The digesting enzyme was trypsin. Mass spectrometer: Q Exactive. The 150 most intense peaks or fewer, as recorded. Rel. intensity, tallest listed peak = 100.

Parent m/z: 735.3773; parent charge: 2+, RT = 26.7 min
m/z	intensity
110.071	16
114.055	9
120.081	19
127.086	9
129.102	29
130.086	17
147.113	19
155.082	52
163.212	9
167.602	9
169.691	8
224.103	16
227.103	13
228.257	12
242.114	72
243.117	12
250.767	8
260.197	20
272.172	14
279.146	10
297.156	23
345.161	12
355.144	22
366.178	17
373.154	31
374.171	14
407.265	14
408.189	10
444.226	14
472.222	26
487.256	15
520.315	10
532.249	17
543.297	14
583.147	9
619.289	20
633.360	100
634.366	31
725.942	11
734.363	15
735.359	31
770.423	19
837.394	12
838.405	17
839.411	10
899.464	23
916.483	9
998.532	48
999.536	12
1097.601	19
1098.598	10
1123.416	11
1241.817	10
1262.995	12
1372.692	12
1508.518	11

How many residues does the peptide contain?
It contains 13 residues.

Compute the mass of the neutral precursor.
With 1.00728 as the proton mass, (m/z − 1.00728) × 2 = 1468.740 Da.

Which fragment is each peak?
110.07 [immonium H], 120.08 [immonium F], 127.09 [a2], 129.10 [y1-H2O], 130.09 [y1-NH3], 147.11 [y1], 155.08 [b2], 224.10 [b3-H2O], 227.10 [PE internal], 242.11 [b3], 243.12 [b3 isotope], 260.20 [y2], 345.16 [a4], 355.14 [b4-H2O], 366.18 [VEH internal], 373.15 [b4], 374.17 [PEF internal], 407.27 [y3], 444.23 [a5], 472.22 [b5], 487.26 [PEFL internal], 532.25 [b10(2+)], 633.36 [y5], 634.37 [y5 isotope], 770.42 [y6], 837.39 [b8], 899.46 [y7], 998.53 [y8], 999.54 [y8 isotope], 1097.60 [y9], 1098.60 [y9 isotope], 1372.69 [y12]

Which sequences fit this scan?
1. PGSMVVEHPEFLK - confident

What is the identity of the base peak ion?
Assignment for m/z 633.360: y5, i.e. the last 5 residues (PEFLK), charge 1+.

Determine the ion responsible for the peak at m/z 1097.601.
m/z 1097.601 corresponds to y9, i.e. the last 9 residues (VVEHPEFLK), charge 1+.

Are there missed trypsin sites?
Zero.

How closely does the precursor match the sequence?
Taking 735.3765 as the calculated m/z, the error equals +1.1 ppm.